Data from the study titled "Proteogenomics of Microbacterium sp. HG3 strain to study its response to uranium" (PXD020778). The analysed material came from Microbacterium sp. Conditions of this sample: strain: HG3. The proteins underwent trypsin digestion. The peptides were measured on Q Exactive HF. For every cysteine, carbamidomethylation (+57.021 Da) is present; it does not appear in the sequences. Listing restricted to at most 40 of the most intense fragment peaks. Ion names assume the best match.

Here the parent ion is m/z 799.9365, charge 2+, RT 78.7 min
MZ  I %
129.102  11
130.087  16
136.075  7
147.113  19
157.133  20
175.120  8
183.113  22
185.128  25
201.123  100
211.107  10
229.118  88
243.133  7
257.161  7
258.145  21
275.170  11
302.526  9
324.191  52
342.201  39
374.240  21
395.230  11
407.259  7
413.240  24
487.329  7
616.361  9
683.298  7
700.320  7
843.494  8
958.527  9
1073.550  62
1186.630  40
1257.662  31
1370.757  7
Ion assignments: 147.113 (y1 +K), 275.170 (y2 +Q), 374.240 (y3 +V), 487.329 (y4 +L), 616.361 (y5 +E), 843.494 (y7 +NL), 958.527 (y8 +D), 1073.550 (y9 +D), 1186.630 (y10 +I), 1257.662 (y11 +A), 1370.757 (y12 +L), 229.118 (b2 +EV), 342.201 (b3 +L), 413.240 (b4 +A), 129.102 (y1-H2O), 130.087 (y1-NH3), 257.161 (y2-H2O), 258.145 (y2-NH3), 211.107 (b2-H2O), 324.191 (b3-H2O), 395.230 (b4-H2O), 201.123 (a2), 157.133 (internal LA-CO), 185.128 (internal LA), 243.133 (internal LE)
Rank 1: EVLAIDDNLELVQK
Posterior probability: 0.99
Modified residues: none
Elemental formula: C70H119N17O25
Mass error: +1.3 ppm
Share of listed intensity explained: 91%
From protein: TrkA family potassium uptake protein (NMQ05_03625, A0ACD4B7L0)
Position in protein: 33-46